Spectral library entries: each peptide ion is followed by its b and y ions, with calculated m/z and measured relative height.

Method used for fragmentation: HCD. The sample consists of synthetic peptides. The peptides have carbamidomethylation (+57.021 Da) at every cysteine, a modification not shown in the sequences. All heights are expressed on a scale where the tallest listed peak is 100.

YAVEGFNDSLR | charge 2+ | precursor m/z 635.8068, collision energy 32
<peaks>
235.108:100 [b2]
808.395:77 [y7]
937.437:62 [y8]
1036.506:33 [y9]
375.235:19 [y3]
604.305:14 [y5]
334.176:13 [b3]
751.373:12 [y6]
1107.543:11 [y10]
175.119:9 [y1]
490.262:6 [y4]
288.203:2 [y2]
463.219:2 [b4]
518.757:2 [y9 2+]
376.190:1 [y6 2+]
469.222:1 [y8 2+]
520.240:1 [b5]
302.656:1 [y5 2+]
404.701:1 [y7 2+]
554.275:1 [y10 2+]
781.352:1 [b7]
</peaks>

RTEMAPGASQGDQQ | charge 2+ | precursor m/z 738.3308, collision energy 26
<peaks>
589.276:100 [b5]
887.385:55 [y9]
814.388:29 [b8]
1029.478:20 [b10]
1201.527:17 [b12]
1329.585:14 [b13]
901.420:14 [b9]
518.239:14 [b4]
147.076:14 [y1]
662.274:11 [y6]
275.135:7 [y2]
1086.500:7 [b11]
958.422:7 [y10]
447.183:6 [y4]
575.242:6 [y5]
665.296:5 [b13 2+]
743.350:5 [b7]
387.199:3 [b3]
686.329:3 [b6]
543.753:3 [b11 2+]
390.162:3 [y3]
407.697:2 [b8 2+]
601.267:2 [b12 2+]
733.311:1 [y7]
790.333:1 [y8]
258.156:1 [b2]
515.243:1 [b10 2+]
1089.463:1 [y11]
451.213:1 [b9 2+]
</peaks>

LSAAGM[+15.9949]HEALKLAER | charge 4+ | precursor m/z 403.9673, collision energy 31
<peaks>
488.283:100 [y4]
671.351:99 [y12 2+]
175.119:79 [y1]
635.832:77 [y11 2+]
533.804:73 [y9 2+]
375.199:71 [y3]
447.903:67 [y12 3+]
201.123:36 [b2]
616.378:33 [y5]
424.224:30 [y11 3+]
471.582:28 [y13 3+]
800.499:23 [y7]
304.162:23 [y2]
929.541:21 [y8]
607.322:17 [y10 2+]
308.692:15 [y5 2+]
465.274:13 [y8 2+]
500.593:11 [y14 3+]
400.753:10 [y7 2+]
</peaks>

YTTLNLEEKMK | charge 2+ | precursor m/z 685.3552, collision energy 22
<peaks>
553.300:100 [y9 2+]
1105.592:69 [y9]
891.460:66 [y7]
603.824:49 [y10 2+]
265.118:38 [b2]
1004.544:32 [y8]
664.333:30 [y5]
777.417:27 [y6]
406.248:27 [y3]
147.113:22 [y1]
1223.598:19 [b10]
535.291:18 [y4]
278.153:18 [y2]
366.166:12 [b3]
964.462:10 [b8]
593.293:8 [b5]
706.377:8 [b6]
835.420:7 [b7]
502.776:7 [y8 2+]
1206.640:7 [y10]
1092.557:6 [b9]
479.250:5 [b4]
</peaks>

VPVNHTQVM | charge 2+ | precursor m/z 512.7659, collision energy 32
<peaks>
776.405:100 [b7]
388.706:83 [b7 2+]
150.058:67 [y1]
925.456:45 [y8]
249.127:42 [y2]
463.232:41 [y8 2+]
197.128:27 [b2]
828.403:22 [y7]
648.346:17 [b6]
729.335:16 [y6]
875.473:13 [b8]
547.299:11 [b5]
615.292:10 [y5]
438.240:5 [b8 2+]
410.240:4 [b4]
324.677:3 [b6 2+]
296.197:2 [b3]
478.233:2 [y4]
</peaks>

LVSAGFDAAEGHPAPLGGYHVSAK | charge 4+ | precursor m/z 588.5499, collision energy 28
<peaks>
888.937:100 [y18 2+]
213.160:92 [b2]
990.982:90 [y20 2+]
795.899:59 [b17 2+]
795.905:59 [y16 2+]
660.990:55 [y20 3+]
831.423:54 [y17 2+]
713.680:44 [y22 3+]
760.386:27 [y15 2+]
695.865:24 [y14 2+]
761.383:23 [b8]
761.394:23 [y7]
832.420:23 [b9]
684.669:23 [y21 3+]
592.960:21 [y18 3+]
514.780:21 [y10 2+]
1028.552:19 [y10]
598.825:19 [y12 2+]
962.471:18 [y19 2+]
1196.642:18 [y12]
641.983:17 [y19 3+]
554.618:12 [y17 3+]
300.192:12 [b3]
818.416:9 [y8]
541.309:9 [y5]
305.182:8 [y3]
147.113:8 [y1]
1026.500:7 [y21 2+]
667.354:7 [y13 2+]
662.320:7 [b14 2+]
530.939:6 [y16 3+]
371.229:6 [b4]
409.711:4 [y8 2+]
575.319:4 [b6]
428.250:4 [b5]
381.201:3 [y7 2+]
</peaks>

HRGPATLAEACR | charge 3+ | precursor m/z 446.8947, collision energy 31
<peaks>
606.266:100 [y5]
535.229:55 [y4]
310.667:38 [b6 2+]
406.187:37 [y3]
620.326:26 [b6]
367.209:23 [b7 2+]
719.350:20 [y6]
260.143:15 [b5 2+]
519.279:13 [b5]
402.727:11 [b8 2+]
175.119:10 [y1]
733.410:8 [b7]
294.167:6 [b2]
335.150:6 [y2]
820.398:5 [y7]
224.624:3 [b4 2+]
351.189:3 [b3]
601.309:3 [y11 2+]
467.249:3 [b9 2+]
804.448:3 [b8]
176.098:2 [b3 2+]
891.435:2 [y8]
303.637:2 [y5 2+]
360.179:1 [y6 2+]
203.597:1 [y3 2+]
502.767:1 [b10 2+]
933.490:1 [b9]
268.118:1 [y4 2+]
448.242:1 [b4]
147.587:1 [b2 2+]
</peaks>

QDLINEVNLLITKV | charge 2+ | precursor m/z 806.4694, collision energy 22
<peaks>
1142.678:100 [y10]
357.177:73 [b3]
347.229:65 [y3]
460.313:51 [y4]
800.524:37 [y7]
470.261:37 [b4]
899.592:33 [y8]
1028.635:31 [y9]
244.093:31 [b2]
246.181:29 [y2]
1265.710:19 [b11]
1255.762:19 [y11]
573.397:17 [y5]
1152.626:15 [b10]
1368.846:15 [y12]
742.440:14 [y13 2+]
713.346:12 [b6]
1039.542:10 [b9]
584.304:10 [b5]
686.481:9 [y6]
1366.758:9 [b12]
812.415:8 [b7]
</peaks>

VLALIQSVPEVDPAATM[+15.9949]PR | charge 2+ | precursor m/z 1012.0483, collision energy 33
<peaks>
1199.573:100 [y11]
759.382:68 [y7]
284.197:42 [b3]
397.281:40 [b4]
213.160:16 [b2]
510.365:10 [b5]
1385.673:9 [y13]
1298.641:8 [y12]
874.409:7 [y8]
1513.732:6 [y14]
272.172:5 [y2]
638.424:4 [b6]
973.477:4 [y9]
725.456:4 [b7]
520.255:3 [y4]
175.119:3 [y1]
600.290:2 [y11 2+]
1102.520:1 [y10]
1626.816:1 [y15]
</peaks>